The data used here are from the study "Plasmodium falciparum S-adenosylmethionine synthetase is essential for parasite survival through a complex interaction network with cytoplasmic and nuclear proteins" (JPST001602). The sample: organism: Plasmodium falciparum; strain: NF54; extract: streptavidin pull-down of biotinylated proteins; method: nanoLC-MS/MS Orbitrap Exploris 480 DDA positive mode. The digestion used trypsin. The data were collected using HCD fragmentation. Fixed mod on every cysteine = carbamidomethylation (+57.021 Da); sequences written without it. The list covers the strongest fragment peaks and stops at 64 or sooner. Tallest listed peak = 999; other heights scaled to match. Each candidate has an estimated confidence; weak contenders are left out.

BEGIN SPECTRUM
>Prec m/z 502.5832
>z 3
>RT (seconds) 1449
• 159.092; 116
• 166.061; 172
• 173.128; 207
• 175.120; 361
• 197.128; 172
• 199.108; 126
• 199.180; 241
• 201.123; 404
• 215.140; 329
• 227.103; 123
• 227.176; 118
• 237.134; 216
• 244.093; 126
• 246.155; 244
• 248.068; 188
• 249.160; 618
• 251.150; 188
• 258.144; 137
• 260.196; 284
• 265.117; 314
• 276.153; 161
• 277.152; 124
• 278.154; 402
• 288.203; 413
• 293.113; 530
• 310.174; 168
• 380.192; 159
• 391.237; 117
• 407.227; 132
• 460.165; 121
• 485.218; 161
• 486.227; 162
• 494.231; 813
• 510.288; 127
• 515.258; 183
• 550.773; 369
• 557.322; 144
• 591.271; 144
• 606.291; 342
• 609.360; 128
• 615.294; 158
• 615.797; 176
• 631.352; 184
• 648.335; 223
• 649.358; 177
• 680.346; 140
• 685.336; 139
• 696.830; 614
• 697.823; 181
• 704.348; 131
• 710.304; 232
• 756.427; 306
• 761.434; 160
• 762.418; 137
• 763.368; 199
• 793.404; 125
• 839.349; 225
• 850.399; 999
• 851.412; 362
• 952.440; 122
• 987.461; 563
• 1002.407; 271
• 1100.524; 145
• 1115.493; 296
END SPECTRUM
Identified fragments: 278.15 is y2+ +MK | 391.24 is y3+ +L | 648.34 is y5+ +EQ | 763.37 is y6+ +D | 850.40 is y7+ +S | 1100.52 is y9+ +LH | 550.77 is y9++ | 615.29 is y10++ +E | 696.83 is y11++ +Y | 277.15 is b2+ +IY | 987.46 is b8+ | 494.23 is b8++ | 1115.49 is b9+ +Q | 485.22 is b8-H2O++ | 606.29 is b10-NH3++ | 249.16 is a2+ | 380.19 is int(ELH) | 460.17 is int(SDEQ) | 615.80 is y10++ isotope
Proposed sequence: IYELHSDEQLMK
Assignment confidence: 0.99
Not ruled out: none
Modified residues: none; Chemical formula: C66H104N16O22S; Mass error: +3.0 ppm; Explained intensity: 42%; Bond coverage: 9 of 11; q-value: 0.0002